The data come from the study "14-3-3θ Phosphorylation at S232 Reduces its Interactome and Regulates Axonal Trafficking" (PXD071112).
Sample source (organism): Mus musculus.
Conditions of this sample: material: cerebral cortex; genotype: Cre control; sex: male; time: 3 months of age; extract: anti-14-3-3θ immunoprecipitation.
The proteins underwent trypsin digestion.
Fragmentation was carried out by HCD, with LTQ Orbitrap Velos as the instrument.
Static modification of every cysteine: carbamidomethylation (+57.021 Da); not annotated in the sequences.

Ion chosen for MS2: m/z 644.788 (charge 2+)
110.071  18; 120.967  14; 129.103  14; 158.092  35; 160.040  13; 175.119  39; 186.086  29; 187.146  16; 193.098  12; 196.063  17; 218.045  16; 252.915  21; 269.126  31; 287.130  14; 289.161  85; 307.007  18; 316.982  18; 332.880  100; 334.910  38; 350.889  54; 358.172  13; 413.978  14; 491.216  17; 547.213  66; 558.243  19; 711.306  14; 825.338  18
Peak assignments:
| m/z | ion |
|---|---|
| 110.07 | immonium H |
| 158.09 | a2 |
| 175.12 | y1 |
| 186.09 | b2 |
| 269.13 | b3-H2O |
| 287.13 | b3 |
| 289.16 | y2 |
| 491.22 | y4 |
Peptide: NATLNHM(ox)SDNR
Chance of being right: 0.98
Backbone bonds with an ion: 5 of 10 | Protein match: Bridge-like lipid transfer protein family member 3B (Bltp3b, A2RSJ4) | Taxon: Mus musculus | Observed mass: 1287.561 Da | Residues the ladder does not order: N1-A2, L4-M7, S8-D9